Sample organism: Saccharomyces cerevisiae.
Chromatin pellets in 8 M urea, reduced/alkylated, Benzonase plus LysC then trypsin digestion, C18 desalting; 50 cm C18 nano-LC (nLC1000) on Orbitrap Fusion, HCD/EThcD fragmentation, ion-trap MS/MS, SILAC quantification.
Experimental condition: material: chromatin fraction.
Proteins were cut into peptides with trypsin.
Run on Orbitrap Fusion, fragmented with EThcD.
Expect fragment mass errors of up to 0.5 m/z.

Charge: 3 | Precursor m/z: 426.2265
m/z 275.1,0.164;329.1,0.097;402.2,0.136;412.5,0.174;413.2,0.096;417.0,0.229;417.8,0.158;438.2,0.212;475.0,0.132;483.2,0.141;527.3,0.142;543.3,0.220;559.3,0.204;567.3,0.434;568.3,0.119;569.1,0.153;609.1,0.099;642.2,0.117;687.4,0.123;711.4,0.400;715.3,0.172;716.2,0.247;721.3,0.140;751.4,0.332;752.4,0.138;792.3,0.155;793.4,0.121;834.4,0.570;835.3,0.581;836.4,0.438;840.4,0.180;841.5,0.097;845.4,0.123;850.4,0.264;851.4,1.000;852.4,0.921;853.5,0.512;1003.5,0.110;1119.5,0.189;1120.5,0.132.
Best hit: RTYEAIDVPGR - very strong, 99%
Modifications: none | Chemical formula: C55H89N17O18 | Calculated monoisotopic mass: 1275.6571 Da | Intensity explained: 28% | From protein: DNA-directed RNA polymerase II subunit RPB2 (RPB2, P08518) | Location: 135-145 | Organism: Saccharomyces cerevisiae | Precursor neutral mass: 1275.658 Da
Marked peaks: 275.1 -> c2; 329.1 -> y3 or y6^2; 438.2 -> c3; 475.0 -> b8^2; 483.2 -> c8^2; 527.3 -> z5; 543.3 -> y5; 567.3 -> c4; 711.4 -> z7; 751.4 -> c6; 840.4 -> z8; 1003.5 -> z9; 1119.5 -> c10